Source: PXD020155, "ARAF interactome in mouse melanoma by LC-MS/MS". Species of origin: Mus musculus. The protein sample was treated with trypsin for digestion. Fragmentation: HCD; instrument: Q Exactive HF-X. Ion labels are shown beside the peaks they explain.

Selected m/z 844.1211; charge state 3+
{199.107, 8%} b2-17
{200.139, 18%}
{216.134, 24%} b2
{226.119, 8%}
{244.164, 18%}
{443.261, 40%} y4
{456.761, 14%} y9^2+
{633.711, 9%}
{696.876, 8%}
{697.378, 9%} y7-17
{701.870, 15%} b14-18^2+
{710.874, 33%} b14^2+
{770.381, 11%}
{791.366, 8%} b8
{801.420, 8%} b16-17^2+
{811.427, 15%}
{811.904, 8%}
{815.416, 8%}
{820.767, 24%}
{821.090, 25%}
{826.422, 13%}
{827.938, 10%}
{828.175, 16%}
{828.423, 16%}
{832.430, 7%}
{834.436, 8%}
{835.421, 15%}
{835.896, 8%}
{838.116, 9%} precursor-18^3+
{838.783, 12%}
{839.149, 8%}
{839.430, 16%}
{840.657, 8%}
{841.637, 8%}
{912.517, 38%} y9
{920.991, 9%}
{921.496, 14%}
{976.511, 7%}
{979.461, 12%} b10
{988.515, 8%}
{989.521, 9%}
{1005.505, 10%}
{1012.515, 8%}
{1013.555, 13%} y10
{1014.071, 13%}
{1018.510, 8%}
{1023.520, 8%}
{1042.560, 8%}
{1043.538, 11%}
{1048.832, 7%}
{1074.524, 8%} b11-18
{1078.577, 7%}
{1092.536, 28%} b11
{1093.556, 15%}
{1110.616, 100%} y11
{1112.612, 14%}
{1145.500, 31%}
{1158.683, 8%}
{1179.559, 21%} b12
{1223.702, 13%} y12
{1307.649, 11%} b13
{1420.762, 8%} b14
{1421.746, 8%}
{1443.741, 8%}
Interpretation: KSFDANGASTLSKLPTPTASLPAQK - fairly high
PTMs: none
Formula: C111H184N30O37
Calculated monoisotopic mass: 2529.3439 Da
Mass error: -0.9 ppm
Intensity explained: 45%
From protein: WW domain-containing adapter protein with coiled-coil (Wac, Q924H7)
Protein's organism: Mus musculus
Residues the ladder does not order: K1-S2, F3-A8, S9-T10, P17-L21, P22-K25